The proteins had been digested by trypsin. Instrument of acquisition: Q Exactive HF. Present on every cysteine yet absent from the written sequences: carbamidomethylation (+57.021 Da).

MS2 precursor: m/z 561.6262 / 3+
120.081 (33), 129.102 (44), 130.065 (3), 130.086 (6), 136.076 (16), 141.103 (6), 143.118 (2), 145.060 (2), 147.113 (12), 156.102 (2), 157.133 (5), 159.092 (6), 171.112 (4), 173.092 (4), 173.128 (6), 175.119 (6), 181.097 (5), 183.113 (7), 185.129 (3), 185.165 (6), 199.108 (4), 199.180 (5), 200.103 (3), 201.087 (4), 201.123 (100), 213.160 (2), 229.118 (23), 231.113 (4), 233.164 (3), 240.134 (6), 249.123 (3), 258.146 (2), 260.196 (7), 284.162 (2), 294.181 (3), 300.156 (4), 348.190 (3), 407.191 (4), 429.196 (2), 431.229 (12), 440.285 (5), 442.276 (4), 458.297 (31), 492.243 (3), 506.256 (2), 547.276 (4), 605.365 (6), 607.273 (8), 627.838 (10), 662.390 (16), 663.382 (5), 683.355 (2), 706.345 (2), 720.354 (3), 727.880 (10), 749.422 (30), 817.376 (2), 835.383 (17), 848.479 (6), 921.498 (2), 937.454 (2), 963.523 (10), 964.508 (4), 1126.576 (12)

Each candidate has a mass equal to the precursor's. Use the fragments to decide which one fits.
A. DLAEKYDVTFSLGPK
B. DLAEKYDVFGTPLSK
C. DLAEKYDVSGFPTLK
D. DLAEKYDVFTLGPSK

C
Matched ions (b and y): 12 for A, 12 for B, 16 for C and 12 for D.

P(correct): 99%
Explained peaks: imm. F (120.081); y1-H2O (129.102); y1-NH3 (130.086); imm. Y (136.076); int. SG (145.060); y1 (147.113); int. LA-CO (157.133); int. PT-CO (171.112); int. AE-CO (173.092); int. PT-H2O (181.097); int. LA (185.129); int. PT (199.108); int. AE (201.087); a2 (201.123); b2 (229.118); int. EK-H2O (240.134); int. EK (258.146); y2 (260.196); y5-H2O²⁺ (294.181); b3 (300.156); int. KYD (407.191); b4 (429.196); y4-H2O (440.285); y4 (458.297); int. AEKY (492.243); y5 (605.365); y11²⁺ (627.838); y6 (662.390); y12-H2O²⁺ (683.355); b6 (720.354); y13²⁺ (727.880); y7 (749.422); b7-H2O (817.376); b7 (835.383); y8 (848.479); y9 (963.523); y10 (1126.576)